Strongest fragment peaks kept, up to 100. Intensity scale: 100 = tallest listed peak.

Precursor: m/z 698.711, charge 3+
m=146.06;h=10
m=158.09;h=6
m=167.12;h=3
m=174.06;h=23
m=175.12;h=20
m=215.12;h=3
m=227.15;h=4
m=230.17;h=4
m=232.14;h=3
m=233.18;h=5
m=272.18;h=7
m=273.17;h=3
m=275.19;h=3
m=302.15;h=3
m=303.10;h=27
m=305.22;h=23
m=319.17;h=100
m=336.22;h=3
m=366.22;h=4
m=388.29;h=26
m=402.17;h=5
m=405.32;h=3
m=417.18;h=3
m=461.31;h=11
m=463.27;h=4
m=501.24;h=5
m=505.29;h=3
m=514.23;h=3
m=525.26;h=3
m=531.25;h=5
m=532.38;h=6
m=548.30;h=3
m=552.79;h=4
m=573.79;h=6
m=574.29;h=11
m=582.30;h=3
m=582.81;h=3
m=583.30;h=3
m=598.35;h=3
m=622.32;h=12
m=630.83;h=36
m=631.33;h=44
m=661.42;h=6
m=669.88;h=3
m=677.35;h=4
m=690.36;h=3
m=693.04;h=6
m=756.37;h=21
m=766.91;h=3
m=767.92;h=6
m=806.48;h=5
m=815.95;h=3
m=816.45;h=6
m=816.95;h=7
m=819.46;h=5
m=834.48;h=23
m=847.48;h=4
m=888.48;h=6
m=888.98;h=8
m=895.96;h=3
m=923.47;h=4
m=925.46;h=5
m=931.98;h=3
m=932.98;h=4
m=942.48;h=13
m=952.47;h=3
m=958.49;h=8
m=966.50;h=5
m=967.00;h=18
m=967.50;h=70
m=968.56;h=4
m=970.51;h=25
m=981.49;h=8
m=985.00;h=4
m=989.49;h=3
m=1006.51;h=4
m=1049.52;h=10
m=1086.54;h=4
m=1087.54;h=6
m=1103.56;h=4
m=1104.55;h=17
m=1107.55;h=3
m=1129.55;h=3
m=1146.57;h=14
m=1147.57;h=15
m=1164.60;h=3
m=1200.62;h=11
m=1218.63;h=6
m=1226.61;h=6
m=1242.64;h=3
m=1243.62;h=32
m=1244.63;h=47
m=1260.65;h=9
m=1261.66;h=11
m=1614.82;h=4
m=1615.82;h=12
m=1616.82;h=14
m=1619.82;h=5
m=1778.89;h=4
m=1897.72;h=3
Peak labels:
175.12 y1
232.14 y2
319.17 y3
531.25 y5
756.37 y7
582.30 y11^2
1260.65 y12
630.83 y12^2
174.06 b1
303.10 b2
402.17 b3
834.48 b4
669.88 b9^2
888.48 b13^2
158.09 y1-NH3
215.12 y2-NH3
302.15 y3-NH3
417.18 y4-NH3
514.23 y5-NH3
952.47 y9-NH3
1049.52 y10-NH3
525.26 y10-NH3^2
1146.57 y11-NH3
573.79 y11-NH3^2
1242.64 y12-H2O
1243.62 y12-NH3
622.32 y12-NH3^2
146.06 a1
806.48 a4
693.04 parent-NH3^3
505.29 internal PPPGR
532.38 internal VK[+304.2071]
661.42 internal EVK[+304.2071]
305.22 intact tag
582.81 y11^2+i
583.30 y11^2+2i
631.33 y12^2+i
888.98 b13^2+i
1147.57 y11-NH3+i
1244.63 y12-NH3+i
1261.66 y12+i
Suggested sequence: [+42.0106]-MEVK[+304.2071]PPPGRPQPDSGR [very strong]
Modifications: acetylation on the N-terminus and a TMTpro tag on K4
Monoisotopic mass: 2093.1012 Da
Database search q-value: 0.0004
From protein: Heterogeneous nuclear ribonucleoprotein A3 (Hnrnpa3, Q8BG05)
Species: Mus musculus
Observed mass: 2093.111 Da

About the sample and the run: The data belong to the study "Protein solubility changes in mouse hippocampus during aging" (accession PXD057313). The sample originates from Mus musculus. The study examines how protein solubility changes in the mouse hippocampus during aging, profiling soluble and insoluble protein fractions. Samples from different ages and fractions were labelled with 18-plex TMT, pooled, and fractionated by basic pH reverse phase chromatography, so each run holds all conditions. Sample conditions: run type: fraction series; material: hippocampus; fraction: 34. Digestion of the proteins employed trypsin. Note that the data were acquired on Orbitrap Exploris 480 with HCD fragmentation.